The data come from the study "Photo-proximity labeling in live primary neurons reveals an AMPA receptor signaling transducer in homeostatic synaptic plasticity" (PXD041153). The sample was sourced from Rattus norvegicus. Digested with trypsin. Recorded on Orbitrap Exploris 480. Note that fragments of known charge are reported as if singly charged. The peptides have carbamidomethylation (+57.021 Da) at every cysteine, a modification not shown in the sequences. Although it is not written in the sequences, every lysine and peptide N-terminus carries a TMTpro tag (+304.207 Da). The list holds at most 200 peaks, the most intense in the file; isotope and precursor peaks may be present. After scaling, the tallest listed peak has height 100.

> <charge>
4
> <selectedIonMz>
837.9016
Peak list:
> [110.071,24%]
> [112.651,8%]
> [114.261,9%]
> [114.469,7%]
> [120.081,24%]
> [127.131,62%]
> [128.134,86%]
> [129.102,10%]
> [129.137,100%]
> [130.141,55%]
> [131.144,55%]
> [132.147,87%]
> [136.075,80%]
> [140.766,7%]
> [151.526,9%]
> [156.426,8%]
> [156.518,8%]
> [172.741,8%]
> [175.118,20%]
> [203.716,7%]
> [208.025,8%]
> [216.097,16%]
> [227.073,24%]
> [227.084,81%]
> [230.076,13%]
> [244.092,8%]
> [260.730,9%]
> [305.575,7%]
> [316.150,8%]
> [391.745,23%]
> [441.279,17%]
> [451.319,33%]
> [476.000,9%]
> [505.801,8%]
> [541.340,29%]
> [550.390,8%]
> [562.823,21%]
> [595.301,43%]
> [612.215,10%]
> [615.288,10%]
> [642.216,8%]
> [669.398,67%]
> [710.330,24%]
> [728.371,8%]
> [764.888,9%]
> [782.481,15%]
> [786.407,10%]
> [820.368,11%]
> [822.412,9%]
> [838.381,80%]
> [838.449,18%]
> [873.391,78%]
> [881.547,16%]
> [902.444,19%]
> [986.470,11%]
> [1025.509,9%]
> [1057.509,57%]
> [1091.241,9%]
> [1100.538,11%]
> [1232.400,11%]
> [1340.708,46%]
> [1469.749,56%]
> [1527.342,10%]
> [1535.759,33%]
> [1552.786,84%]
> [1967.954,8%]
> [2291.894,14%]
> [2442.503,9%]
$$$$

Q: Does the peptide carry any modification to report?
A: None to report.

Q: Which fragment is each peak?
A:
175.118: y1
595.301: y4
710.330: y5
873.391: y6
986.470: y7
1057.509: y8
541.340: b2
669.398: b3
782.481: b4
391.745: b4^2
881.547: b5
441.279: b5^2
505.801: b6^2
562.823: b7^2
1340.708: b9
1469.749: b10
1552.786: b11-H2O
902.444: b13-NH3^2
216.097: internal NT
230.076: internal DN
244.092: internal EN
316.150: internal SID
110.071: Imm-H
120.081: Imm-F
136.075: Imm-Y
127.131: tag reporter
128.134: tag reporter
129.137: tag reporter
130.141: tag reporter
131.144: tag reporter
132.147: tag reporter

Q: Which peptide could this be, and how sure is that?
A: VHQLVENTDETYSIDNEALYDICFR
Confidence: almost certain, 99%
Other contenders: none

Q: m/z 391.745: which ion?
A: The peak at m/z 391.745 is b4^2: the first 4 residues (VHQL), charge 2+.

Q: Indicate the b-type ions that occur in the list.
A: b2, b3, b4, b5, b6, b7, b9 and b10.

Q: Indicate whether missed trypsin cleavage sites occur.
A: Zero missed sites.